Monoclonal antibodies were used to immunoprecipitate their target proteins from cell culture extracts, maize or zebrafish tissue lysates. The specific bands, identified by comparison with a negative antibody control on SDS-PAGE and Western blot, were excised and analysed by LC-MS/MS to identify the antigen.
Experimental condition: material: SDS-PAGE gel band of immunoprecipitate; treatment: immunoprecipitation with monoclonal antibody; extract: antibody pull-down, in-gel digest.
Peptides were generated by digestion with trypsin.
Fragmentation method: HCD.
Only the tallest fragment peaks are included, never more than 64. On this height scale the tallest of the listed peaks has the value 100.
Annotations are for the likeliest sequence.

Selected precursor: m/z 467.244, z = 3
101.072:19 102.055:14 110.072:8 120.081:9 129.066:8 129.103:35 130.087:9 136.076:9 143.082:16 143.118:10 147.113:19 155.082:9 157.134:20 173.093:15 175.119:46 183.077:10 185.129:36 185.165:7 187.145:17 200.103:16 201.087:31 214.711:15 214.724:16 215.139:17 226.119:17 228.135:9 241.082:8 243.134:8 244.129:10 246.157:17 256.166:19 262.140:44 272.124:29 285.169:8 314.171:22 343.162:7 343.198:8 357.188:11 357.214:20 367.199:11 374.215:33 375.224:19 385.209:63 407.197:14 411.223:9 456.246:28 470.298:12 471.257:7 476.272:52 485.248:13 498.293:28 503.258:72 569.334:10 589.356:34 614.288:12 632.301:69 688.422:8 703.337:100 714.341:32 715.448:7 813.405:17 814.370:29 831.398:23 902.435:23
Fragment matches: 101.072 [imm Q], 102.055 [imm E], 143.082 [int. AA], 157.134 [a(2)], 173.093 [int. AE-28], 175.119 [y(1)], 183.077 [int. AE-18], 185.129 [b(2)], 200.103 [int. AQ], 201.087 [int. AE], 215.139 [int. EI-28], 243.134 [int. EI], 246.157 [y(2)], 256.166 [b(3)], 272.124 [int. AAE], 314.171 [int. AEI], 357.188 [y(3)-17], 357.214 [a(4)], 367.199 [b(4)-18], 374.215 [y(3)], 385.209 [b(4)], 407.197 [y(7)-18^2], 470.298 [a(5)], 485.248 [y(4)-18], 498.293 [b(5)], 503.258 [y(4)], 569.334 [b(6)], 614.288 [y(5)-18], 632.301 [y(5)], 703.337 [y(6)], 814.370 [y(7)-17], 831.398 [y(7)], 902.435 [y(8)]
Sequence: IAAEIAQAEEQAR [almost certain]
Mods: none; Calculated mass: 1398.7103 Da; Cleavages seen: 11 of 12